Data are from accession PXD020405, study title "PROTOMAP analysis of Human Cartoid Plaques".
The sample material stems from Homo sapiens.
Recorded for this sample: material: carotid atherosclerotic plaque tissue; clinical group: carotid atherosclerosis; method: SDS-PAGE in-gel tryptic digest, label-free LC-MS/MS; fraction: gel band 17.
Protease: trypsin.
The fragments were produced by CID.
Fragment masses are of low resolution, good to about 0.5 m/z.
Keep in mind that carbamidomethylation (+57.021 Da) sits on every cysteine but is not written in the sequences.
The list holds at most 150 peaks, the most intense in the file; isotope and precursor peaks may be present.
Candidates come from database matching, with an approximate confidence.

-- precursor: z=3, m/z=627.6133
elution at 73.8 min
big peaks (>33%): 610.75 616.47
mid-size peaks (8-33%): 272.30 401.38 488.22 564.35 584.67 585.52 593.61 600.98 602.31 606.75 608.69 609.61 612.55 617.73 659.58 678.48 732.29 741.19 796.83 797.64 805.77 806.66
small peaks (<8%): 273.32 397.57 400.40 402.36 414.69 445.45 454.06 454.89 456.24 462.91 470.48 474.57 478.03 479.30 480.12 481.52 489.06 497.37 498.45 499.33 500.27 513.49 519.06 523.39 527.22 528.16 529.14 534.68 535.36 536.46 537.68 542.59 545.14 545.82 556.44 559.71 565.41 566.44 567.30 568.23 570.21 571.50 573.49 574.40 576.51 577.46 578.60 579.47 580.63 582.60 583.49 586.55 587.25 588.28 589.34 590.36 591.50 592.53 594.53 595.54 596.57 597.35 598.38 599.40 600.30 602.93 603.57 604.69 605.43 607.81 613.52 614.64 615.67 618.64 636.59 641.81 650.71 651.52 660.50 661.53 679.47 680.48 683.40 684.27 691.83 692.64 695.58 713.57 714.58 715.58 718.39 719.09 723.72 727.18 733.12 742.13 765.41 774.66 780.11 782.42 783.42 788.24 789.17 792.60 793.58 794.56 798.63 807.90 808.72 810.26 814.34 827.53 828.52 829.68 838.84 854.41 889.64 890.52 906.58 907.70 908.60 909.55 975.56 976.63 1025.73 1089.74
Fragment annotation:
m/z 272.30: y2
m/z 401.38: y3
m/z 402.36: y3 isotope
m/z 488.22: b8 2+
m/z 499.33: b4
m/z 500.27: b4 isotope
m/z 564.35: y4
m/z 565.41: y4 isotope
m/z 584.67: y9 2+
m/z 593.61: b10-H2O 2+
m/z 602.31: b10 2+
m/z 612.55: b5
m/z 613.52: b5 isotope
m/z 659.58: b11 2+
m/z 678.48: y5
m/z 679.47: y5 isotope
m/z 713.57: b6
m/z 714.58: b6 isotope
m/z 741.19: b12 2+
m/z 805.77: b13 2+
m/z 828.52: b7
m/z 829.68: b7 isotope
m/z 906.58: y7
m/z 907.70: y7 isotope
m/z 975.56: b8
m/z 976.63: b8 isotope
Rank 1: FDHVITN(+0.98)M(+15.99)NNNYEPR
Probability: 95%
Could also be: none
Precursor error: +1.1 ppm
Protein's organism: Homo sapiens
Order not fixed by the main ion series: F1-V4, P14-R15